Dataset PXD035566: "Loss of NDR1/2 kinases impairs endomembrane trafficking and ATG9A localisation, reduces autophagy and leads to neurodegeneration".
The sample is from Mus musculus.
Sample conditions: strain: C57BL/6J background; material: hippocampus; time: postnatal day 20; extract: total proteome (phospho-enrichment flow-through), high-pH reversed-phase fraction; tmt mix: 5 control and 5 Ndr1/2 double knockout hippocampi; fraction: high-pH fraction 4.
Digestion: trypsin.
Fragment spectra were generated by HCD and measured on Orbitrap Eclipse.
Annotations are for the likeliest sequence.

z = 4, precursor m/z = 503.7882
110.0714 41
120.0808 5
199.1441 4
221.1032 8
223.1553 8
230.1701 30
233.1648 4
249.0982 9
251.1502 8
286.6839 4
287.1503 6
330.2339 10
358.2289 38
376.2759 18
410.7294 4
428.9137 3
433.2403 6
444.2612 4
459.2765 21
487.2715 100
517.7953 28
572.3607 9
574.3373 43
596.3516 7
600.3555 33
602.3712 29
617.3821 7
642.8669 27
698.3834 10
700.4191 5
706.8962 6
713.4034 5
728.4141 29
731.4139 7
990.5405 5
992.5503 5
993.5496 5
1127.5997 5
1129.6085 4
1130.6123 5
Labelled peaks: y1 +K[TMT6plex] = 376.2759; y3 +PE = 602.3712; y4 +E = 731.4139; y5++ +R = 444.2612; y6++ +F = 517.7953; y7++ +L = 574.3373; y8++ +H = 642.8669; y8+++ = 428.9137; y9++ +Q = 706.8962; b1 +[TMT6plex]-Q = 358.2289; b2 +E = 487.2715; b3 +I = 600.3555; b4 +Q = 728.4141; b5++ +H = 433.2403; y4-H2O = 713.4034; y9-NH3++ = 698.3834; a1 = 330.2339; a2 = 459.2765; a3 = 572.3607; a4 = 700.4191; int(HL-CO) = 223.1553; int(HL) = 251.1502; H immonium = 110.0714; F immonium = 120.0808; whole tag = 230.1701
Interpretation: [TMT6plex]-QEIQHLFREPEK[TMT6plex] [very strong]
Molecular formula: C85[13C]8H148N22[15N]2O25
Theoretical neutral mass: 2011.1257 Da
Cleavages seen: 10 of 11
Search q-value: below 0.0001
Protein match: Dolichyl-diphosphooligosaccharide--protein glycosyltransferase subunit 2 (Rpn2, Q9DBG6)
Precursor neutral mass: 2011.124 Da
Stretches of unproven order: P10-E11